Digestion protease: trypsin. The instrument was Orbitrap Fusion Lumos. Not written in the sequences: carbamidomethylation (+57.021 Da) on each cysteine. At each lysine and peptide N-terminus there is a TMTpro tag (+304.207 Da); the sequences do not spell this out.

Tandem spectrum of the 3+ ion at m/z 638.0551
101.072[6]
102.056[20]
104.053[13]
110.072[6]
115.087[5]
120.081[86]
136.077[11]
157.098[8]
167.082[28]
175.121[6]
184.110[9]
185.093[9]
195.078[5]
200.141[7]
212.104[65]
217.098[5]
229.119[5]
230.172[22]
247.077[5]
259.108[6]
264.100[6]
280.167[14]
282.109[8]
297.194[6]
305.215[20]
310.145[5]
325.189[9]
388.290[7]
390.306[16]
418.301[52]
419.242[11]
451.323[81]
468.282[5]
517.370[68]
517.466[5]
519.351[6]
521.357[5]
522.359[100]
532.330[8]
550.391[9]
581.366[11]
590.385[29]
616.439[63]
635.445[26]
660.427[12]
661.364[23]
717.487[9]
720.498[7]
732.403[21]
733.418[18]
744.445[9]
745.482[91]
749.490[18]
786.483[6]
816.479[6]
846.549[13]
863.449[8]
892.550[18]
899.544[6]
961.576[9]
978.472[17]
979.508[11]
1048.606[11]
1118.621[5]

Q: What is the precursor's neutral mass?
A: M = (m/z − 1.00728) × 3 = 1911.143 Da.

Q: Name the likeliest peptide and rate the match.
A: IVVEFSSPNIAK
Chance of being right: 0.99

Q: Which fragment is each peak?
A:
102.056: imm. E
120.081: imm. F
157.098: SP-CO internal
167.082: SP-H2O internal
184.110: PN-CO internal
185.093: SP internal
212.104: PN internal
229.119: VE internal
305.215: cleaved tag
325.189: PNI internal
390.306: a1
418.301: b1
451.323: y1
517.370: b2
522.359: y2
616.439: b3
635.445: y3
717.487: a4
745.482: b4
749.490: y4
846.549: y5
892.550: b5
961.576: b6-H2O
1048.606: b7-H2O

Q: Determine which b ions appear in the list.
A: b1, b2, b3, b4 and b5.

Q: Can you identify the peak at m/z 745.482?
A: The peak at m/z 745.482 is assigned to b4, which represents the first 4 residues (IVVE), charge 1+.